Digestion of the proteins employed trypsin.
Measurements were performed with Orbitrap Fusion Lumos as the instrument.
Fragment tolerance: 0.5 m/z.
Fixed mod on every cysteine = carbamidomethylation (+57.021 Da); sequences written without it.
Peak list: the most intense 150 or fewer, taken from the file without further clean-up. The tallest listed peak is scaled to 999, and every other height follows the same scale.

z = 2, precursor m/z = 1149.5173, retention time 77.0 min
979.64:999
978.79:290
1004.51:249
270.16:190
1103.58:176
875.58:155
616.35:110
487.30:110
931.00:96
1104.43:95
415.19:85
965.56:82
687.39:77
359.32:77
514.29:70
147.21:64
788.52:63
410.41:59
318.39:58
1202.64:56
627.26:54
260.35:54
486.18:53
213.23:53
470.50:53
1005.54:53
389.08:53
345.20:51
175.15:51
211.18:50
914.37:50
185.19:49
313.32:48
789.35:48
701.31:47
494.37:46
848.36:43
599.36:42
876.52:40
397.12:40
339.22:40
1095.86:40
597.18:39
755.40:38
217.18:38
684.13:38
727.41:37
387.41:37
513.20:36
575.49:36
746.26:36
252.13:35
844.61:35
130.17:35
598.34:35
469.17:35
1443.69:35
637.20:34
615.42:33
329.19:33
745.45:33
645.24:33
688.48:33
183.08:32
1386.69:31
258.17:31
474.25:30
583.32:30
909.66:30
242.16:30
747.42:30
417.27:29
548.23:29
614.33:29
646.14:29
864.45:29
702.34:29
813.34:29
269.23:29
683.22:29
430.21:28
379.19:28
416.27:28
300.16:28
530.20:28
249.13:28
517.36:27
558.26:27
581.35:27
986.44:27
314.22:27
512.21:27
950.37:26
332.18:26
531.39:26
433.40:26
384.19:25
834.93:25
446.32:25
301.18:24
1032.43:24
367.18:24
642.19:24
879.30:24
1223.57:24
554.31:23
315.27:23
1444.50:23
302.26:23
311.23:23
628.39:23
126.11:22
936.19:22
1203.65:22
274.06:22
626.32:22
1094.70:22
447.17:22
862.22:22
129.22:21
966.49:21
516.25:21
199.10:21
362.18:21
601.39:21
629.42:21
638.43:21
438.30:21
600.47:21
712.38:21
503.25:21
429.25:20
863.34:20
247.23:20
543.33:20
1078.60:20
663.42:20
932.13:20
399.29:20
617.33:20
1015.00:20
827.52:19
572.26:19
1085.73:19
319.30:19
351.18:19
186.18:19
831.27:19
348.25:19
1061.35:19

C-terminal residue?
Residue: lysine (K).

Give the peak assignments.
y1 +K 147.21 | y3 +VL 359.32 | y4 +Q 487.30 | y5 +E 616.35 | y6 +A 687.39 | y7 +T 788.52 | y8 +S 875.58 | y9 +E 1004.51 | y10 +V 1103.58 | y11 +V 1202.64 | b2 +ES 217.18 | b5 +TDD 548.23 | b8 +NGE 848.36 | y2-18 242.16 | y5-17 599.36 | b2-18 199.10 | b3-18 300.16 | b4-18 415.19 | b5-18 530.20 | b6-17 645.24 | b7-18 701.31 | b8-17 831.27 | b4-18 isotope 416.27 | y5-17 isotope 600.47 | y5 isotope 617.33 | y6 isotope 688.48 | y8 isotope 876.52 | y9 isotope 1005.54 | y10 isotope 1104.43 | y11 isotope 1203.65

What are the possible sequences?
ESTDDNGETM[Oxidation]VVESTAEQVLK [99%]